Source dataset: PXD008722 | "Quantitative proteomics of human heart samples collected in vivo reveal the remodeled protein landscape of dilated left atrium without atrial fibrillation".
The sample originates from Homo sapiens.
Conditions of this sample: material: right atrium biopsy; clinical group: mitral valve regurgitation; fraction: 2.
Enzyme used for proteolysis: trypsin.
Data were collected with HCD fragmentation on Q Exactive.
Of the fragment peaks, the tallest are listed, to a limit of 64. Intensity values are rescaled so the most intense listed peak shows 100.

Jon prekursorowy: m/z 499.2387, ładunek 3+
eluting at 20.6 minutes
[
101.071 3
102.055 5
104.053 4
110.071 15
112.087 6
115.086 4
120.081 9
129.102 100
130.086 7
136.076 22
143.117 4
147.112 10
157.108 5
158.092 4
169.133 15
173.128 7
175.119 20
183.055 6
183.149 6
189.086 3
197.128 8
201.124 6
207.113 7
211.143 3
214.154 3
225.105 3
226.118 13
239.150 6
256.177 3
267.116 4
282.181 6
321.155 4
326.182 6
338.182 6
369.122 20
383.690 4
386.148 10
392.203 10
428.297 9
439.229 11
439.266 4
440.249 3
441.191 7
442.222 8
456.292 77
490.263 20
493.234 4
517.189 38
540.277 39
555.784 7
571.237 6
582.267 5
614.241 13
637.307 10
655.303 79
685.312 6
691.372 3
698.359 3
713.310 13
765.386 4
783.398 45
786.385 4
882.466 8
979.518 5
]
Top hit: C[Carbamidomethyl]N[Ammonia-loss]KMPVKDTTYR
Posterior probability: 0.75
Observed mass: 1494.694 Da
Interpreted peaks: 655.303 is y5; 783.398 is y6; 540.277 is y4; 517.189 is b4; 136.076 is immonium Y; 490.263 is y8++; 369.122 is b3-NH3; 175.119 is y1; 169.133 is int. PV-CO; 614.241 is b5; 713.310 is b6; 226.118 is int. N[Ammonia-loss]K; 439.229 is y3; 386.148 is b3; 392.203 is y6++; 882.466 is y7; 197.128 is int. PV; 555.784 is y9++; 112.087 is immonium R-NH3; 685.312 is a6; 338.182 is y2; 157.108 is y1-H2O; 979.518 is y8; 104.053 is immonium M; 383.690 is y6-NH3++; 158.092 is y1-NH3; 321.155 is y2-NH3; 765.386 is y6-H2O; 493.234 is precursor-H2O+++; 440.249 is int. PVKD